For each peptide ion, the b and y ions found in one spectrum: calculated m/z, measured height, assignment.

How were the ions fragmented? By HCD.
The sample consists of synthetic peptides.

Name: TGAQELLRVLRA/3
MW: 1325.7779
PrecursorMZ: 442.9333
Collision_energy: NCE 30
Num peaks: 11
159.0764 200 b2+
230.1135 30 b3+
307.7085 10 y5++
364.2505 30 y6++
420.7925 70 y7++
458.3085 20 y4+
485.3138 190 y8++
541.3218 70 b10++
549.3431 470 y9++
584.8617 559 y10++
613.3724 999 y11++

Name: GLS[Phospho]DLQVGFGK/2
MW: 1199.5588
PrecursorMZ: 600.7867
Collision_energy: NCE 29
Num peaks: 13
147.1128 370 y1+
171.1128 320 b2+
204.1343 629 y2+
318.1792 210 y6++
338.1112 100 b3+
351.2027 220 y3+
408.2242 999 y4+
453.1381 170 b4+
507.2926 829 y5+
635.3511 579 y6+
748.4352 340 y7+
863.4622 230 y8+
1030.4604 370 y9+

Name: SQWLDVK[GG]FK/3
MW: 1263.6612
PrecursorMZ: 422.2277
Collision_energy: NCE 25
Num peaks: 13
147.1128 450 y1+
216.0979 989 b2+
268.6632 100 y3++
294.1812 809 y2+
318.1974 160 y4++
402.1772 350 b3+
515.2612 170 b4+
525.2925 220 y7++
536.3191 999 y3+
630.2882 200 b5+
635.3875 310 y4+
750.4145 989 y5+
863.4985 260 y6+

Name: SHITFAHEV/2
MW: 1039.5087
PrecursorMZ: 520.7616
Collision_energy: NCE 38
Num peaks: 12
118.0863 20 y1+
225.0982 999 b2+
247.1288 10 y2+
338.1823 160 b3+
384.1878 210 y3+
397.7008 30 b7++
439.2299 50 b4+
455.2249 60 y4+
602.2933 30 y5+
657.3355 150 b6+
703.3409 60 y6+
816.4250 40 y7+

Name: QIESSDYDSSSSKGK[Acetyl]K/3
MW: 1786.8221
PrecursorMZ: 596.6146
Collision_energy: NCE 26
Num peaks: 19
147.1128 20 y1+
242.1499 80 b2+
338.7030 20 y6++
371.1925 10 b3+
374.2398 40 y3+
382.2191 20 y7++
425.7351 150 y8++
483.2485 180 y9++
564.7802 300 y10++
622.2937 330 y11++
665.8097 559 y12++
676.3988 70 y6+
709.3257 999 y13++
763.4308 70 y7+
773.8470 859 y14++
830.3890 80 y15++
850.4629 100 y8+
965.4898 50 y9+
1128.5531 10 y10+